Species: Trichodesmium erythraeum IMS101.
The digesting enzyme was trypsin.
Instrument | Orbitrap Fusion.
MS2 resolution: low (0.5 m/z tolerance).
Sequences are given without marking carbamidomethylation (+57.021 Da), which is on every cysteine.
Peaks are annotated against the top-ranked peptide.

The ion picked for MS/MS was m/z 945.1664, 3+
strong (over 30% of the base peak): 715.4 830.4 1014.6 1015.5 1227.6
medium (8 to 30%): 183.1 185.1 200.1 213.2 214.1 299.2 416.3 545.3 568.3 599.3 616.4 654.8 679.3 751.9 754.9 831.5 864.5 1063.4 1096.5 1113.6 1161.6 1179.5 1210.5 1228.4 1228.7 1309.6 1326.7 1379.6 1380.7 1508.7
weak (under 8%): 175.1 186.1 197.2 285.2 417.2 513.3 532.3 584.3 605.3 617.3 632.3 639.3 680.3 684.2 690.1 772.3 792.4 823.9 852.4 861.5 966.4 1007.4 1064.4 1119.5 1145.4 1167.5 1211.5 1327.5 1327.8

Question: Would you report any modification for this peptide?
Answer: No.

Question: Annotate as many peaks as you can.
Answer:
y1+ +R: 175.1
y3+ +QI: 416.3
y4+ +E: 545.3
y5+ +A: 616.4
y6+ +V: 715.4
y7+ +D: 830.4
y9+ +AI: 1014.6
y10+ +V: 1113.6
y11+ +N: 1227.6
y12+ +V: 1326.7
b2+ +IV: 213.2
b6+: 679.3
b7+ +L: 792.4
b10+ +GAS: 1007.4
b12+ +TA: 1179.5
b13++ +E: 654.8
b14+ +A: 1379.6
y5-NH3+: 599.3
y10-NH3+: 1096.5
y11-NH3+: 1210.5
y12-NH3+: 1309.6
b12-H2O+: 1161.6
a2+: 185.1
y5+ isotope: 617.3
y9+ isotope: 1015.5
y11-NH3+ isotope: 1211.5
y12+ isotope: 1327.5
b14+ isotope: 1380.7

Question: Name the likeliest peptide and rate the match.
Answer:
* IVMTPHLGASTAEAQVNVAIDVAEQIR (99%)

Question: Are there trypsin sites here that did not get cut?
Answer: Zero missed sites.

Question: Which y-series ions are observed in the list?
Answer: y1, y3, y4, y5, y6, y7, y9, y10, y11 and y12.

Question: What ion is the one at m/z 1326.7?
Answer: m/z 1326.7 is labelled y12+, which refers to the last 12 residues (VNVAIDVAEQIR), charge 1+.